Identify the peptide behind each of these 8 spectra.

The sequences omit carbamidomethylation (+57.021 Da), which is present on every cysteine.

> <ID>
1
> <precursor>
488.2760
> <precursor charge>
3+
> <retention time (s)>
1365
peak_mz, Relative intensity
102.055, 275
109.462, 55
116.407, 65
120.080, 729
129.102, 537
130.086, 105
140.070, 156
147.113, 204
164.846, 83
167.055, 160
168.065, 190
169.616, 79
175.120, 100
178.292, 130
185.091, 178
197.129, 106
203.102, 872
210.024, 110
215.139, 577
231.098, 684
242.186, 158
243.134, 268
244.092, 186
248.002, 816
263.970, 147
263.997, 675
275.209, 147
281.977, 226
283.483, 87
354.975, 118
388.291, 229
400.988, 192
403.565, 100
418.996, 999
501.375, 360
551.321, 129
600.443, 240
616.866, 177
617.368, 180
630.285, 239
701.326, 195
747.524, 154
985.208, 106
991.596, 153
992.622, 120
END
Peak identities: 147.113 y1 +K, 275.209 y2 +K, 388.291 y3 +L, 501.375 y4 +L, 600.443 y5 +V, 616.866 y10++, 231.098 b2 +TE, 129.102 y1-H2O, 130.086 y1-NH3, 551.321 y9-H2O++, 203.102 a2, 102.055 imm E, 120.080 imm F, 617.368 y10++ 13C
Putative peptide: TELENEFVLLKK [confident, 99%]
Theoretical neutral mass: 1461.8079 Da
Precursor mass error: -1.2 ppm

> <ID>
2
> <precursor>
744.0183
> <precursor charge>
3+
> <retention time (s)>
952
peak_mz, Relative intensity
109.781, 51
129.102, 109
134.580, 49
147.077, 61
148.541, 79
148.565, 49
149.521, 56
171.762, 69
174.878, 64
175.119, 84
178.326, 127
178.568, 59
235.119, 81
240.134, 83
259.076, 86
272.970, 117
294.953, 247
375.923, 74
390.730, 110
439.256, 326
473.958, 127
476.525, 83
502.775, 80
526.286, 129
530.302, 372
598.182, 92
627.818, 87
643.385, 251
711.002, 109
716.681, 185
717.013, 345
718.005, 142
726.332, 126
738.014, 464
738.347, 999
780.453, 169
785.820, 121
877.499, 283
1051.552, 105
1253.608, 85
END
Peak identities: 175.119 y1 +R, 530.302 y5, 643.385 y6 +I, 780.453 y7 +H, 390.730 y7++, 877.499 y8 +P, 439.256 y8++, 1051.552 y10 +SS, 526.286 y10++, 1253.608 y12 +SD, 259.076 b2-NH3, 785.820 b14-NH3++, 738.014 precursor-H2O+++, 738.347 precursor-NH3+++, 235.119 internal PH
Putative peptide: QM[+15.9949]EKDETVSDSSPHIANIGR [fairly confident, 90%]
Theoretical neutral mass: 2229.0332 Da
Precursor mass error: -0.0 ppm

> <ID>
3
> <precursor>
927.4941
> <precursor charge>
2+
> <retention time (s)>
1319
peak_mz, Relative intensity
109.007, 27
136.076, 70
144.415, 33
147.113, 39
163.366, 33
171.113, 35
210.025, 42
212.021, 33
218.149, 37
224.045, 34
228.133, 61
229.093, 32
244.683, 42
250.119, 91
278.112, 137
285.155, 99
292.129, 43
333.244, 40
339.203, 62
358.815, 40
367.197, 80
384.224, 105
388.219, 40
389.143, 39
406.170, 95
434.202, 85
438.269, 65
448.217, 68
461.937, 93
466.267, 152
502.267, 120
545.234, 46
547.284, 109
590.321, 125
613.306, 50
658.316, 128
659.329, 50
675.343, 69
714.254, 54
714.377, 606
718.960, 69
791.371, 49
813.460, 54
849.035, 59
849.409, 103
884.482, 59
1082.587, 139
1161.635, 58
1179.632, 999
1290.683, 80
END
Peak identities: 147.113 y1 +K, 218.149 y2 +A, 714.377 y7, 813.460 y8 +V, 884.482 y9 +A, 1082.587 y11 +PT, 1179.632 y12 +P, 590.321 y12++, 384.224 b4, 547.284 b5 +Y, 675.343 b6 +Q, 1161.635 y12-H2O, 1290.683 y13-NH3, 367.197 b4-NH3, 658.316 b6-NH3, 171.113 internal GI, 228.133 internal IN, 250.119 internal NY-CO, 278.112 internal NY, 285.155 internal GIN, 292.129 internal YQ, 406.170 internal NYQ, 448.217 internal GINY, 466.267 internal PPTAV, 136.076 imm Y
Putative peptide: VGINYQPPTAVPNGDLAK [confident, 99%]
Theoretical neutral mass: 1852.9683 Da
Precursor mass error: +2.9 ppm
Protein: Tubulin alpha chain (tuba5.L, A0A1L8HEI6)
Organism: Xenopus laevis

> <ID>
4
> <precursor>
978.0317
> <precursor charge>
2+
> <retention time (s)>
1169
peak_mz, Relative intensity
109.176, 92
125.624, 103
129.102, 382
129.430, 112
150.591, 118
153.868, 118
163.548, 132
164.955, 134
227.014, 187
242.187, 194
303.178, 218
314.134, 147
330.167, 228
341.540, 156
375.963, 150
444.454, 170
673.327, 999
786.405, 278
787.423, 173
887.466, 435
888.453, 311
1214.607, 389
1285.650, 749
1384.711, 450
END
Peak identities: 303.178 y2 +QR, 673.327 y6, 786.405 y7 +L, 887.466 y8 +T, 1214.607 y11 +NNV, 1285.650 y12 +A, 1384.711 y13 +V, 242.187 b2 +LK, 330.167 internal SEL
Putative peptide: LKSELVANNVTLPSGEQR [fairly confident, 90%]
Theoretical neutral mass: 1954.0484 Da
Precursor mass error: +0.3 ppm

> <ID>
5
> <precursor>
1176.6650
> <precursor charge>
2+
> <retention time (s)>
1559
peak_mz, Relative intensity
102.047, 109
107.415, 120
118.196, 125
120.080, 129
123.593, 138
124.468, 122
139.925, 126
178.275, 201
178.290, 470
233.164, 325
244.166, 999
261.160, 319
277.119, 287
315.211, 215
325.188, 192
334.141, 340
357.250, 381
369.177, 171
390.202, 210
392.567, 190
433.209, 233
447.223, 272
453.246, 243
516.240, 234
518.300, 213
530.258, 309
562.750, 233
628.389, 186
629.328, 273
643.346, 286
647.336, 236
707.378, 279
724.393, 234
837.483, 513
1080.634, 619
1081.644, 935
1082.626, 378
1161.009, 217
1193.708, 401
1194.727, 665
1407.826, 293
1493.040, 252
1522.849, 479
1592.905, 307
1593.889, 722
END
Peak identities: 244.166 y2 +PK, 357.250 y3 +L, 1080.634 y10, 1193.708 y11 +L, 1592.905 y16, 261.160 b2 +LF, 390.202 b3 +E, 447.223 b4 +G, 647.336 b6 +VT, 629.328 b6-H2O, 233.164 a2, 325.188 internal LPN, 334.141 internal FEG, 433.209 internal FEGV, 453.246 internal PNIQ, 120.080 imm F
Putative peptide: LFEGVTIADGGVLPNIQSALLPK [fairly confident, 90%]
Theoretical neutral mass: 2351.3100 Da
Precursor mass error: +2.3 ppm

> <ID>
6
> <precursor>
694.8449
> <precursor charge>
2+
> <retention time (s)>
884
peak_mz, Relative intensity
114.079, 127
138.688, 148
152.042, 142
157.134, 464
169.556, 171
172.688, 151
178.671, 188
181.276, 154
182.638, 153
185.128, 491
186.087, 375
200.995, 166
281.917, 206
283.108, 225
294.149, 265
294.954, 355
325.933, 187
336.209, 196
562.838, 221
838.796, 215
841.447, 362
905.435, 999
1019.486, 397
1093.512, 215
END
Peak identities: 294.149 y2 +M[+15.9949]K, 905.435 y8, 1019.486 y9 +N, 185.128 b2 +AL, 841.447 y8-CH4SO, 157.134 a2
Putative peptide: ALGQNPTNAEVM[+15.9949]K [fairly confident, 90%]
Theoretical neutral mass: 1387.6766 Da
Precursor mass error: -0.9 ppm

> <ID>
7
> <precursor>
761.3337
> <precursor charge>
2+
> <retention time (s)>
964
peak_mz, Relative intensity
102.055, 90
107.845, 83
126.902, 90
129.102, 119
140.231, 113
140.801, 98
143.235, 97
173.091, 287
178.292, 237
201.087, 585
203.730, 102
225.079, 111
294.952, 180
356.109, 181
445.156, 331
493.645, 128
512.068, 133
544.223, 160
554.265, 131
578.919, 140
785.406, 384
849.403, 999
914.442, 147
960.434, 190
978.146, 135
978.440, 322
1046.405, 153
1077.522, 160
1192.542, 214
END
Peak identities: 849.403 y7, 978.440 y8 +E, 1077.522 y9 +V, 1192.542 y10 +D, 201.087 b2 +AE, 445.156 b4 +ED, 544.223 b5 +V, 129.102 y1-H2O, 785.406 y7-CH4SO, 914.442 y8-CH4SO, 960.434 y8-H2O, 173.091 a2, 102.055 imm E
Putative peptide: AEEDVEPESIM[+15.9949]EK [fairly confident, 90%]
Theoretical neutral mass: 1520.6552 Da
Precursor mass error: -1.6 ppm

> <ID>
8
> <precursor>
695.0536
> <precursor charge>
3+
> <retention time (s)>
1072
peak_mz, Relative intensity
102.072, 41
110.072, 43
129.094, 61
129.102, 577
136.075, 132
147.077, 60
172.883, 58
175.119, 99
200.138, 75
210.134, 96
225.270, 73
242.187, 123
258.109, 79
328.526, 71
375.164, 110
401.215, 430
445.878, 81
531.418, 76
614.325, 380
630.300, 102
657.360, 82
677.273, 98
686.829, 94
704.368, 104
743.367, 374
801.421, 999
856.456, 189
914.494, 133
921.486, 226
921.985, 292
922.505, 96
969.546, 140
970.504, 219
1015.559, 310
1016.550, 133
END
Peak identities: 704.368 y6, 801.421 y7 +P, 401.215 y7++, 914.494 y8 +L, 1015.559 y9 +T, 921.486 y17++, 657.360 y18+++ +K, 242.187 b2 +LK, 969.546 b9, 129.102 y1-H2O, 921.985 y17++ 13C
Putative peptide: LKSELVANNVTLPSGEQRK [fairly confident, 90%]
Theoretical neutral mass: 2082.1433 Da
Precursor mass error: -2.1 ppm

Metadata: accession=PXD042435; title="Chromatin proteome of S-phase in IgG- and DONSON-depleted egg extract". Sample organism: Xenopus laevis. Cleavage enzyme: trypsin. Spectra were acquired on Orbitrap Fusion Lumos.